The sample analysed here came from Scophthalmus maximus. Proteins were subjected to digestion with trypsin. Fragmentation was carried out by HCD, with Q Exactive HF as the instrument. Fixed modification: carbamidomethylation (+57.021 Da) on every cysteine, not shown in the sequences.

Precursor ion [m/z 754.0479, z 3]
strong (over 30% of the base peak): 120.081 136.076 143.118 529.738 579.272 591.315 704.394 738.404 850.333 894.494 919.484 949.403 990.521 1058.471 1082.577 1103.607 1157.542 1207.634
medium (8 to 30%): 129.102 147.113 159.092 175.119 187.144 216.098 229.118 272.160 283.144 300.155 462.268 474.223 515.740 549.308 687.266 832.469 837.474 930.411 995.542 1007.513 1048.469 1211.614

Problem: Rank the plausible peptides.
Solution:
#1 PFGHDFASAQVLASQLESSLR (prob. 0.99)

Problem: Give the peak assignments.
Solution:
- imm F, 120.081
- y1, 175.119
- internal SQ, 216.098
- internal LAS, 272.160
- y4, 462.268
- b10++, 529.738
- b11++, 579.272
- y5, 591.315
- y6, 704.394
- y8, 919.484
- b9, 930.411
- y9, 990.521
- b10, 1058.471
- y10, 1103.607
- b11, 1157.542

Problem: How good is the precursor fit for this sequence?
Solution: Error -2.9 ppm vs. calculated m/z 754.0501.

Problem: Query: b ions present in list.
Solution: b9, b10 and b11.

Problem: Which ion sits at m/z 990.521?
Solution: The m/z 990.521 peak is y9, meaning the last 9 residues (ASQLESSLR), charge 1+.

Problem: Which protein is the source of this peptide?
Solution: Hexose-6-phosphate dehydrogenase (glucose 1-dehydrogenase) (h6pd, A0A2U9BF73), residues 180 to 200; the same sequence is also encoded elsewhere (other genes: 1).